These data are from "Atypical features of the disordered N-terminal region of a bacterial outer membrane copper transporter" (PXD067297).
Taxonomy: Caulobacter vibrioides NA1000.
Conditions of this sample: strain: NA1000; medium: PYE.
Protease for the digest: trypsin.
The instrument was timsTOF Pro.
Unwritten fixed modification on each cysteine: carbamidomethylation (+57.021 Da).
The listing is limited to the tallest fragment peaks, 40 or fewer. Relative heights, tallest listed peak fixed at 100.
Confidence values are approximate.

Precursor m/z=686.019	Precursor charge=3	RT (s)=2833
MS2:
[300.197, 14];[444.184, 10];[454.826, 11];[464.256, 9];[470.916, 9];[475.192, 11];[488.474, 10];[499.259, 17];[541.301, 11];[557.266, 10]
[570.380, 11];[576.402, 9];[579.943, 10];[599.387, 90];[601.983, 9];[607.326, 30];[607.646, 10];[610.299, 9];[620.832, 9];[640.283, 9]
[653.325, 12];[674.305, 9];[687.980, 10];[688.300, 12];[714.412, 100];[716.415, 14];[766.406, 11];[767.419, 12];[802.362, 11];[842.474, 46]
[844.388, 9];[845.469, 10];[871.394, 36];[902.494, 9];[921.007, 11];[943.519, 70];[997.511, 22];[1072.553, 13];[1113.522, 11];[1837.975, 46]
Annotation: 714.41: y(6); 599.39: y(5); 943.52: y(8); 842.47: y(7); 1837.98: y(17); 871.39: b(9); 300.20: y(5)++; 1072.55: y(9); 1113.52: b(11); 444.18: b(4)
Interpretation: SMPQGGLEALETQDPLTIR
How sure: fairly high, 90%
Modified residues: none
Chemical formula: C87H146N24O31S
Theoretical neutral mass: 2055.0307 Da
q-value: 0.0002
Protein match: Aspartate--tRNA(Asp/Asn) ligase (aspS, Q9A734)
Location: 472-490
Neutral mass: 2055.035 Da
Peptide ends: one end was not made by the enzyme